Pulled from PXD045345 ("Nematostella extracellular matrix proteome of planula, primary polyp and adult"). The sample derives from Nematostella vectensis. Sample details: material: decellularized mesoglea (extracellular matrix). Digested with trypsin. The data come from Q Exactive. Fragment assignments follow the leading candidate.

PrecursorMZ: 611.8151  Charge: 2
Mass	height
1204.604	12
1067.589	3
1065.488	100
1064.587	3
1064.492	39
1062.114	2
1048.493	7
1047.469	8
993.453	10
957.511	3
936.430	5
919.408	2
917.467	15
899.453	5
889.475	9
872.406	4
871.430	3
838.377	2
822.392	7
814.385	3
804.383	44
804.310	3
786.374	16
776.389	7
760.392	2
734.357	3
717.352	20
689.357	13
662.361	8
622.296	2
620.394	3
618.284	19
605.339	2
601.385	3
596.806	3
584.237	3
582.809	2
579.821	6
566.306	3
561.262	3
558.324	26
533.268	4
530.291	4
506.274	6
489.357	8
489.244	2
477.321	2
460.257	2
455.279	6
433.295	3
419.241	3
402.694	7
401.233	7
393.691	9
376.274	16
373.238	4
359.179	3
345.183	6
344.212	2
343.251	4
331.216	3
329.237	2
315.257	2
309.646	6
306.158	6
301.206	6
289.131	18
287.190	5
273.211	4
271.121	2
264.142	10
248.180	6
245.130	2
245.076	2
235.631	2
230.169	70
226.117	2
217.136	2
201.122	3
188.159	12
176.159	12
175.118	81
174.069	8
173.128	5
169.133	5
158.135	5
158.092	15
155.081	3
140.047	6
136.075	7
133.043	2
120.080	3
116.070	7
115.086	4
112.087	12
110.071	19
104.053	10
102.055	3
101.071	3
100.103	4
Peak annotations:
m/z 104.053: imm(M)
m/z 112.087: imm(R-NH3)
m/z 133.043: imm(C(cam))
m/z 158.092: y1-NH3
m/z 175.118: y1
m/z 230.169: intact tag
m/z 245.130: y4-NH3^2
m/z 287.190: b1
m/z 289.131: y2-NH3
m/z 306.158: y2
m/z 373.238: a2
m/z 401.233: b2
m/z 402.694: y7-H2O^2
m/z 419.241: y3
m/z 489.244: y4-NH3
m/z 506.274: y4
m/z 533.268: a3
m/z 561.262: b3
m/z 605.339: y5
m/z 618.284: b4
m/z 662.361: y6
m/z 689.357: a5
m/z 717.352: b5
m/z 776.389: a6
m/z 786.374: b6-H2O
m/z 804.383: b6
m/z 822.392: y7
m/z 889.475: a7
m/z 899.453: b7-H2O
m/z 917.467: b7
m/z 919.408: y8-NH3
m/z 936.430: y8
Peptide: [TMT6plex]-GNC[Carbamidomethyl]GVSIMR
Confidence: confident
Modifications: a TMT 6/10/11-plex tag on the N-terminus and carbamidomethylation on C3
Formula: C46[13C]4H88N15[15N]O15S2
Calculated monoisotopic mass: 1221.6161 Da
Intensity explained: 47%
Bonds covered: 8 of 8
From protein: Uracil phosphoribosyltransferase homolog (NEMVEDRAFT_v1g202580, A7RV38)
Position in protein: 64-72
Organism: Nematostella vectensis